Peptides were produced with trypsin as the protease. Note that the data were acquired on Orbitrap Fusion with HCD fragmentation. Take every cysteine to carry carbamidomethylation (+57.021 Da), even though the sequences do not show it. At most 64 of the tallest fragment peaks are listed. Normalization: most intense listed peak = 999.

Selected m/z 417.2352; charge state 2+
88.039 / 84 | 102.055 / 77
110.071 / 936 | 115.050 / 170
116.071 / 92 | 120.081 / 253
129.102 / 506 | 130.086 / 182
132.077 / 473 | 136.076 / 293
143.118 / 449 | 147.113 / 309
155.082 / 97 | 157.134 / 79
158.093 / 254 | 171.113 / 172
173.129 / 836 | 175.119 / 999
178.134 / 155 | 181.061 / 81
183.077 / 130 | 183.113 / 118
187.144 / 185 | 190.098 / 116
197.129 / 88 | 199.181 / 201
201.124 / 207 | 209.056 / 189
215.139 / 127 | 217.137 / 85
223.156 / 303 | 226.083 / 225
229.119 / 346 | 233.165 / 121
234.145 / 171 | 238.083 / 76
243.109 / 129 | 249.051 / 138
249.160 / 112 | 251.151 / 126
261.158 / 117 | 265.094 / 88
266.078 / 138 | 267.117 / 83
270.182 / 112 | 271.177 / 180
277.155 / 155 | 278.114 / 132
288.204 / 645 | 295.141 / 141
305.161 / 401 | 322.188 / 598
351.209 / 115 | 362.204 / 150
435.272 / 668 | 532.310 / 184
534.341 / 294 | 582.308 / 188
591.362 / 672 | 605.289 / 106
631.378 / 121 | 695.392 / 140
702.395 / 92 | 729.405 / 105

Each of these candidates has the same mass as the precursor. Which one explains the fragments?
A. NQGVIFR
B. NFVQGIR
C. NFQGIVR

NQGVIFR, option A. The matched b and y ions number 6 for A, 2 for B and 1 for C.

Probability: 0.99
Annotated peaks: 175.119: y1 | 322.188: y2 | 435.272: y3 | 534.341: y4 | 591.362: y5 | 243.109: b2 | 158.093: y1-NH3 | 305.161: y2-NH3 | 702.395: y6-NH3 | 226.083: b2-NH3 | 270.182: internal-GVI | 120.081: imm(F)